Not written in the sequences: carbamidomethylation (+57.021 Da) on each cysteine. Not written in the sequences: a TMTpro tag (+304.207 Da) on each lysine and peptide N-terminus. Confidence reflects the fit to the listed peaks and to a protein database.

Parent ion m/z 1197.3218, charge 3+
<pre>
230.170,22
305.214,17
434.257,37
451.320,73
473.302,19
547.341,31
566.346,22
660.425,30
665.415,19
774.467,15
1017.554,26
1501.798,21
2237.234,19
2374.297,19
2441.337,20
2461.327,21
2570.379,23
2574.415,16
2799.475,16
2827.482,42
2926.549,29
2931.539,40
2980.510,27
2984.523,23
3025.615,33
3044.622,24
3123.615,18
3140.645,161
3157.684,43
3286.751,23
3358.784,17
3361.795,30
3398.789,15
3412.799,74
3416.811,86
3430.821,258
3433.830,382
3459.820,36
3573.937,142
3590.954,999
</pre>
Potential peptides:
1. ELINNELSHFLEEIKEQEVVDK with a sodium ion in place of a proton (+21.982 Da) (unlocalised)	0.40
Fragment assignments: tag ion at 305.214; b(1)+ at 434.257; y(1)+ at 451.320; b(2)+ at 547.341; y(2)+ at 566.346; b(3)+ at 660.425; y(3)+ at 665.415; b(4)+ at 774.467; b(6)+ at 1017.554; b(10)+ at 1501.798; y(18)-NH3+ at 2799.475; y(20)-H2O+ at 3025.615

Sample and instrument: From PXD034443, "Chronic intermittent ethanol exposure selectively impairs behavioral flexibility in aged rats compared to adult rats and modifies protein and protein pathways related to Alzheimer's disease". Sample: Rattus norvegicus. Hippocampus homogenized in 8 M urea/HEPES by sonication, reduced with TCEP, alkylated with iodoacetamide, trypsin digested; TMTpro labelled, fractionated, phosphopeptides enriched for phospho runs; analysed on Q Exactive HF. Sample details: material: hippocampus; time: aged (70 weeks old at start); tmt mix: ethanol gavage and water gavage rats; fraction: 2. The sample was digested using trypsin. Spectra from Q Exactive HF.